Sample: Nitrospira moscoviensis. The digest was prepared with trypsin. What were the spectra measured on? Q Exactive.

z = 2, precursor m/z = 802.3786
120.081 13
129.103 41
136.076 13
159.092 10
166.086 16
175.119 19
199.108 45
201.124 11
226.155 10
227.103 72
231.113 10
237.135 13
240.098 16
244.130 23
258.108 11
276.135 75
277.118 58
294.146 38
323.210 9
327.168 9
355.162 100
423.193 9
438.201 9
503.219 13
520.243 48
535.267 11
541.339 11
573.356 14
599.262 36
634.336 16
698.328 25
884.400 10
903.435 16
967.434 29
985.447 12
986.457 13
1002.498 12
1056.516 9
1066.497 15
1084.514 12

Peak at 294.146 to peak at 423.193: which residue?
With a residue mass of 129.043, glutamate (E) matches the gap of 129.047.

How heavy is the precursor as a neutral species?
Subtract 1.00728 from the m/z and multiply the result by 2: 1602.743 Da.

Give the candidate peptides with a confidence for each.
M[Oxidation]NTVHVGETVPEQF
Certainty: 95%

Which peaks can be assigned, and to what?
166.086 y1; 294.146 y2; 423.193 y3; 520.243 y4; 599.262 b5; 698.328 b6; 884.400 b8; 985.447 b9; 1084.514 b10; 276.135 y2-18; 277.118 y2-17; 503.219 y4-17; 535.267 b5-64; 634.336 b6-64; 967.434 b9-18; 1066.497 b10-18; 1056.516 a10; 355.162 int(PEQ); 120.081 imm F; 986.457 b9 isotope

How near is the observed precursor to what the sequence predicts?
Referenced to the computed m/z of 802.3747, the error is +4.9 ppm.

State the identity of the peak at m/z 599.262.
What appears at m/z 599.262 is b5, namely the first 5 residues (MNTVH), charge 1+.